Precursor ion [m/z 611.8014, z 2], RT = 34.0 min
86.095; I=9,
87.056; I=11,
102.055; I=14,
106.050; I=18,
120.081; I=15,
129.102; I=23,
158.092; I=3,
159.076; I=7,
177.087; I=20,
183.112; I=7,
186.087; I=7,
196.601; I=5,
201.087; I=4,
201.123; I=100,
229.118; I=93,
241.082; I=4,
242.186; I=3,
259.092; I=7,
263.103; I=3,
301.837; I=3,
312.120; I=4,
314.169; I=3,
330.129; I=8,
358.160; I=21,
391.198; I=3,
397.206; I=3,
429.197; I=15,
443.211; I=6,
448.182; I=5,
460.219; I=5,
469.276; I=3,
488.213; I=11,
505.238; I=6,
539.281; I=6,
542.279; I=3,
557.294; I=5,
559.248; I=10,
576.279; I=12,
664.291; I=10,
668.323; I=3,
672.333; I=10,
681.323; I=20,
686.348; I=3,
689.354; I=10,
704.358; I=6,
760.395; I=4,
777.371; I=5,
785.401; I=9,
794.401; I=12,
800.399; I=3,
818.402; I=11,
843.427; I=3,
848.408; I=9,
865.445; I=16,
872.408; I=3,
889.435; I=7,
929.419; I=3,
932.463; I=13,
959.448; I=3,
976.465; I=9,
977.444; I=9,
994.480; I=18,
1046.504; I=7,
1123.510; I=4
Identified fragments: 106.050 (y1 +S); 177.087 (y2 +A); 681.323 (y6); 794.401 (y7 +L); 865.445 (y8 +A); 994.480 (y9 +E); 1123.510 (y10 +E); 229.118 (b2 +VE); 358.160 (b3 +E); 429.197 (b4 +A); 542.279 (b5 +L); 785.401 (b7 +KD); 932.463 (b8 +F); 1046.504 (b9 +N); 159.076 (y2-H2O); 664.291 (y6-NH3); 777.371 (y7-NH3); 848.408 (y8-NH3); 976.465 (y9-H2O); 977.444 (y9-NH3); 201.123 (a2); 158.092 (int(NA-CO)); 186.087 (int(NA)); 201.087 (int(EA)); 241.082 (int(EE-H2O)); 242.186 (int(LK)); 259.092 (int(EE)); 263.103 (int(DF)); 312.120 (int(EEA-H2O)); 314.169 (int(EAL)); 330.129 (int(EEA)); 391.198 (int(KDF)); 443.211 (int(EEAL)); 448.182 (int(DFNA)); 505.238 (int(KDFN)); 86.095 (imm. L/I); 87.056 (imm. N); 102.055 (imm. E); 120.081 (imm. F)
Suggested sequence: VEEALKDFNAS (99%)
Modifications: none; Chemical formula: C53H83N13O20; Calculated mass: 1221.5877 Da; Precursor error: +0.4 ppm; Explained intensity: 77%; Bonds covered: 9 of 10; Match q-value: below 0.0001; Protein: Fructose-bisphosphate aldolase (SMACR_08213, A0A8S8ZDL3); Location: 349-359; Organism: Sordaria macrospora; Specificity: one end was not made by the enzyme

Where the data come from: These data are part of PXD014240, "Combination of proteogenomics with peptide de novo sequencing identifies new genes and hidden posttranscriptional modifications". The sample originates from Sordaria macrospora. Recorded for this sample: strain: R19027 (wild type); genotype: wild type; genome: PRJNA391581; material: mycelium; time: 7 days; medium: BMM liquid medium; method: trypsin digestion, pH 8. Digestion enzyme: trypsin.